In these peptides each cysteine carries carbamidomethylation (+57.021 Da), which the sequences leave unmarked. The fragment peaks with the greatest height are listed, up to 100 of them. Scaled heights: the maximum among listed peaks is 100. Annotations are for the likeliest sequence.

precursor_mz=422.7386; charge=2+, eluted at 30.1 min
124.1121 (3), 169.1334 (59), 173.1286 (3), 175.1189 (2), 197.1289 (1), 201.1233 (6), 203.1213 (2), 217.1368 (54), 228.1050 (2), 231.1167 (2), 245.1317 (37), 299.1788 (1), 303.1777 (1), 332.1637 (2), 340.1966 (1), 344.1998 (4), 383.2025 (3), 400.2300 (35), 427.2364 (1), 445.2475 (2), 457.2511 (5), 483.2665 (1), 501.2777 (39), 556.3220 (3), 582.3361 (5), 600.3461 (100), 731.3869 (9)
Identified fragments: y1 +R at 175.1189; y3 +AG at 303.1777; y4 +P at 400.2300; y5 +T at 501.2777; y6 +V at 600.3461; y7 +M at 731.3869; b2 +LM at 245.1317; b3 +V at 344.1998; b4 +T at 445.2475; y4-NH3 at 383.2025; y5-H2O at 483.2665; y6-H2O at 582.3361; b4-H2O at 427.2364; a2 at 217.1368; int. VT-CO at 173.1286; int. VT at 201.1233; int. MV-CO at 203.1213; int. MV at 231.1167; int. MVT at 332.1637
Best candidate: LMVTPAGR, 0.99
Modified residues: none
Elemental formula: C36H65N11O10S
Calculated monoisotopic mass: 843.4637 Da
Protein match: Regulator of G-protein signaling 20 (RGS20, O76081)
Protein positions: 266-273

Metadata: The origin of the sample is Homo sapiens. The digest was prepared with trypsin. MS/MS fragmentation: HCD.